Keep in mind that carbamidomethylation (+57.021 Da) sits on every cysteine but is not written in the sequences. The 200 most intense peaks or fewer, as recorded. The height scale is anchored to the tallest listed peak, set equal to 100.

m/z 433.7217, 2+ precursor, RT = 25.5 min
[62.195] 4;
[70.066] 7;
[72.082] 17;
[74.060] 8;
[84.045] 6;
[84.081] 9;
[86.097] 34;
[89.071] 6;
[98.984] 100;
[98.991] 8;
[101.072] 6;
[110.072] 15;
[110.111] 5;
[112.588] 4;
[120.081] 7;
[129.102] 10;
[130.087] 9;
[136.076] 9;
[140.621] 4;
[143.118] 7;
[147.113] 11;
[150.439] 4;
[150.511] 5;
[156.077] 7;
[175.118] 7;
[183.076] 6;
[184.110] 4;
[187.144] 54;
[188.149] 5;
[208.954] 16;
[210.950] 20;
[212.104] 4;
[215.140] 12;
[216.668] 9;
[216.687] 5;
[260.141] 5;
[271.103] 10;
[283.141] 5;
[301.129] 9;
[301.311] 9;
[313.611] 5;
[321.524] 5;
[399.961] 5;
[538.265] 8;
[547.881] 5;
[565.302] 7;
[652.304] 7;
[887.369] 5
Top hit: TINPAVDH - 50%
Observed mass: 865.429 Da
Fragment assignments:
- 156.077: y1
- 271.103: y2
- 538.265: y5
- 652.304: y6
- 215.140: b2
- 212.104: y4-H2O 2+
- 74.060: a1
- 187.144: a2
- 283.141: int. NPA
- 70.066: P immonium
- 72.082: V immonium
- 86.097: L/I immonium
- 110.072: H immonium
- 188.149: a2 iso1

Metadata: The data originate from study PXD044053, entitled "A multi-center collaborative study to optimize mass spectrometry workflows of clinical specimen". The specimen is from Homo sapiens. Proteolysis: trypsin. The experiment used HCD for fragmentation.